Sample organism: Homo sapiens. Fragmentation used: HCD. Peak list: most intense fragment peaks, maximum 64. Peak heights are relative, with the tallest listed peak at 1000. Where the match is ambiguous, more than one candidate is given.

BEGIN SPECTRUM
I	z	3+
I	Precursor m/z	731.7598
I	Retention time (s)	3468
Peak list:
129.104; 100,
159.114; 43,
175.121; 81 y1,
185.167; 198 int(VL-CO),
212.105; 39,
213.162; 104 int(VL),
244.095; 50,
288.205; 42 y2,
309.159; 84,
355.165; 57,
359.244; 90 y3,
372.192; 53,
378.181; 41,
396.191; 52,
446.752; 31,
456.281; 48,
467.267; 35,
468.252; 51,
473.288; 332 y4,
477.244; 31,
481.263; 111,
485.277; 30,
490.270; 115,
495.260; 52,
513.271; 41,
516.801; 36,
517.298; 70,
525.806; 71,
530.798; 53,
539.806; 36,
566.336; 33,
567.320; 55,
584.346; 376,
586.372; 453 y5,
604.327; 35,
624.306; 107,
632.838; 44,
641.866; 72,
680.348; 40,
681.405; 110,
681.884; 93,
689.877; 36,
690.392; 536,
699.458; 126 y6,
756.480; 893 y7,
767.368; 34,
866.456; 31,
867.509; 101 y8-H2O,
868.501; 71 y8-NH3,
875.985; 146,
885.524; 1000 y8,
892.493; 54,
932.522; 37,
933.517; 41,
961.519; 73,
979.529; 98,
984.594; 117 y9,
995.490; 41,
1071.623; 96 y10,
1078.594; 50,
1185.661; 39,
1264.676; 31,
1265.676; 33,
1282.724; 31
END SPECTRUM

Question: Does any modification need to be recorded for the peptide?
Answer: Modifications to report: none.

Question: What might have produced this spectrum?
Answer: IKVLKEQAPDSVEGLLNALR - 0.90

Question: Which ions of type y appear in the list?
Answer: y1, y2, y3, y4, y5, y6, y7, y8, y9 and y10.

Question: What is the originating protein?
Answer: CYFIP-related Rac1 interactor A (CYRIA, Q9H0Q0), residues 284 to 303.

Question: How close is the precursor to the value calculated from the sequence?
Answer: m/z (calc) = 731.7582; error = +2.1 ppm.